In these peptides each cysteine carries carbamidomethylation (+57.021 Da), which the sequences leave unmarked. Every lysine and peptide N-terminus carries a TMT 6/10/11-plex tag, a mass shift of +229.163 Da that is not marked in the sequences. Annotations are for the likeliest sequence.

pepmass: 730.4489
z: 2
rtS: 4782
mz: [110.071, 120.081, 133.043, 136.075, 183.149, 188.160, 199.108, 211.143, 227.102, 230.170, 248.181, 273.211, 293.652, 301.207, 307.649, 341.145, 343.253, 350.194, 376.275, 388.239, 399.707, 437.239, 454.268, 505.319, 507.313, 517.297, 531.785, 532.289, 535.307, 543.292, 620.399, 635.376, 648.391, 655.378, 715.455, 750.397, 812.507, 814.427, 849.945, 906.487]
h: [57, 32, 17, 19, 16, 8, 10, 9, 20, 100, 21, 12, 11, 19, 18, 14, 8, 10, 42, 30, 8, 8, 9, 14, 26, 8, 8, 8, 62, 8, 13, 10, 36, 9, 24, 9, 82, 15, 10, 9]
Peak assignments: y_1 +K at 376.275; y_2 +E at 505.319; y_4 +PL at 715.455; y_5 +P at 812.507; b_1 +A at 301.207; b_2 +S at 388.239; b_3 +F at 535.307; b_4 +I at 648.391; b_3-H2O at 517.297; a_1 at 273.211; a_3 at 507.313; a_4 at 620.399; int IP-CO at 183.149; int IP at 211.143; int PPLE at 437.239; Imm-F at 120.081; cleaved tag at 230.170
Leading candidate: ASFIPPLEK
Confidence: near certain, 99%
PTMs: only the fixed ones | Formula: C64[13C]8H116N12[15N]2O17 | Monoisotopic mass: 1458.8852 Da | Precursor mass error: -1.3 ppm | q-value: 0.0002 | Protein's organism: Bos taurus | Neutral mass: 1458.883 Da | Order taken from the database: P6-L7

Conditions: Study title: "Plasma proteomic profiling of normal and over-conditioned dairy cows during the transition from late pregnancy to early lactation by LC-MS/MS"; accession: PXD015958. The sample comes from Bos taurus. Digestion enzyme: trypsin. The peptides were measured on Q Exactive Plus.